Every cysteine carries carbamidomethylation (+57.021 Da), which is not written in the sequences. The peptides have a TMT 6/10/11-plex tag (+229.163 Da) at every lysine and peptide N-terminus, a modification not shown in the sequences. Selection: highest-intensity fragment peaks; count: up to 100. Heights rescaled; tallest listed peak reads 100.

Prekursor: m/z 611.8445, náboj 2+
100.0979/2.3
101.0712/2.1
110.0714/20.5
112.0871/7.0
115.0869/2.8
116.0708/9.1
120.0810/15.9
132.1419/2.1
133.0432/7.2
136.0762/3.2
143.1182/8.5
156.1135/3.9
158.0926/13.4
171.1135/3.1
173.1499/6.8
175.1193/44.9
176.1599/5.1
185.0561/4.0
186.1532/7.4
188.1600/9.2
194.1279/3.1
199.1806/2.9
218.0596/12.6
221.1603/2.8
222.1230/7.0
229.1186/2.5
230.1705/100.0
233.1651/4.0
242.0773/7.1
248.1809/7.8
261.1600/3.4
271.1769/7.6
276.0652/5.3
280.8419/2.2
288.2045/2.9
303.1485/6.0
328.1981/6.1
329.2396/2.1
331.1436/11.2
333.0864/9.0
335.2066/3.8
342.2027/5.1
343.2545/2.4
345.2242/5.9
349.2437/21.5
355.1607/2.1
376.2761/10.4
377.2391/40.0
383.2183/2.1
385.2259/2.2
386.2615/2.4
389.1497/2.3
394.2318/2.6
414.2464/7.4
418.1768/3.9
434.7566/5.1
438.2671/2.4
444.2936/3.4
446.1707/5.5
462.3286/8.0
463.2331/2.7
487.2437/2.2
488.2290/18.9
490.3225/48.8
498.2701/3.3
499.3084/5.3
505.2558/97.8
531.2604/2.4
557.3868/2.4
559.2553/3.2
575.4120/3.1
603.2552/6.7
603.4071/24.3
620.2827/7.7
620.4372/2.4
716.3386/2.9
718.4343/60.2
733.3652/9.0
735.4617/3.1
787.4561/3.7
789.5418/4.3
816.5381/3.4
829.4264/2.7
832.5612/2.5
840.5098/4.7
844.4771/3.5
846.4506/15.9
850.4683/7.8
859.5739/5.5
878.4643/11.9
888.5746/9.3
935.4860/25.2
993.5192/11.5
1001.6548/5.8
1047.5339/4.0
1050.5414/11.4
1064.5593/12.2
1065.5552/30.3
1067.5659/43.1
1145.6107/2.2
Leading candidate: FLLDCGIR
Estimated confidence: 0.99
Runners-up: n/a
Modified residues: only the fixed ones | Calculated monoisotopic mass: 1221.6743 Da | Matched intensity: 66% | Cleavages seen: 7 of 7 | From protein: Myosin light chain kinase, smooth muscle (MYLK, Q15746) | Position in protein: 79-86 | Measured neutral mass: 1221.674 Da | Residues whose order the peaks leave open: none
Labelled peaks:
m/z 112.0871: imm(R-17)
m/z 120.0810: imm(F)
m/z 133.0432: imm(C(cam))
m/z 143.1182: int. GI-28
m/z 158.0926: y1-17
m/z 171.1135: int. GI
m/z 175.1193: y1
m/z 218.0596: int. CG
m/z 229.1186: int. LD
m/z 230.1705: whole tag
m/z 271.1769: y2-17
m/z 276.0652: int. DC
m/z 288.2045: y2
m/z 328.1981: y3-17
m/z 331.1436: int. CGI
m/z 333.0864: int. DCG
m/z 342.2027: int. LLD
m/z 345.2242: y3
m/z 349.2437: a1
m/z 377.2391: b1
m/z 389.1497: int. LDC
m/z 446.1707: int. LDCG
m/z 462.3286: a2
m/z 487.2437: y4-18
m/z 488.2290: y4-17
m/z 490.3225: b2
m/z 505.2558: y4
m/z 575.4120: a3
m/z 603.2552: y5-17
m/z 603.4071: b3
m/z 620.2827: y5
m/z 716.3386: y6-17
m/z 718.4343: b4
m/z 733.3652: y6
m/z 829.4264: y7-17
m/z 846.4506: y7
m/z 850.4683: a5
m/z 878.4643: b5
m/z 935.4860: b6

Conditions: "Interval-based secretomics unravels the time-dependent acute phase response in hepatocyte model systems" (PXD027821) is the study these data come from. The sample was sourced from Homo sapiens. Recorded for this sample: material: secretome (cell culture supernatant). Digest: trypsin. Acquisition instrument: Q Exactive.